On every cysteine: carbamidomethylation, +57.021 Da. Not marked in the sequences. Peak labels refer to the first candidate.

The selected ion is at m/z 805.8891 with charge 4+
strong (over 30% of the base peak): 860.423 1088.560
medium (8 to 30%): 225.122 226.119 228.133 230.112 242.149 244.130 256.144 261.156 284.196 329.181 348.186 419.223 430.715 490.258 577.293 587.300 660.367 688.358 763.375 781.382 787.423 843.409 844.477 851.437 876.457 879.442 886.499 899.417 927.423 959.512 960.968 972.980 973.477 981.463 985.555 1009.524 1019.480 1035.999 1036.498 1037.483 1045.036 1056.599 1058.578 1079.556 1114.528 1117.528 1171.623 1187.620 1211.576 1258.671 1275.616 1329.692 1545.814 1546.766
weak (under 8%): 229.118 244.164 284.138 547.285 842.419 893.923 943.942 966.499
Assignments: y2 +NK (261.16), y3 +S (348.19), y4 +A (419.22), y5 +A (490.26), y6 +S (577.29), y7 +W (763.38), y8 +P (860.42), y8++ (430.72), y9 +V (959.51), y10 +V (1058.58), y12 +GC (1275.62), y16++ (893.92), y19++ +NAV (1036.00), b5 (587.30), b9 (1037.48), b17++ (973.48), y2-NH3 (244.13), y8-H2O (842.42), y8-NH3 (843.41), b9-H2O (1019.48), int SAA (230.11), y19++ isotope (1036.50)
Suggested sequence: EDKTLETYGLNAVCTHLGCVVPWSAASNK
Reliability: 0.99
Mods: only the fixed ones | Molecular formula: C139H218N38O46S2 | Calculated monoisotopic mass: 3219.5329 Da | Precursor error: -1.7 ppm | Intensity explained: 43% | Bond coverage: 14 of 28 | Observed mass: 3219.527 Da | Residues the ladder does not order: E1-L5, E6-G9, N11-V13, C14-L17, G18-C19, N28-K29

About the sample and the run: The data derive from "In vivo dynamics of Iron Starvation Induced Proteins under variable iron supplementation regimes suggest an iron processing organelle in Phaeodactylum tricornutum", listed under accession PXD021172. Source species: Phaeodactylum tricornutum. Conditions of this sample: material: cells. Proteolysis was carried out with trypsin. MS instrument: Q Exactive Plus.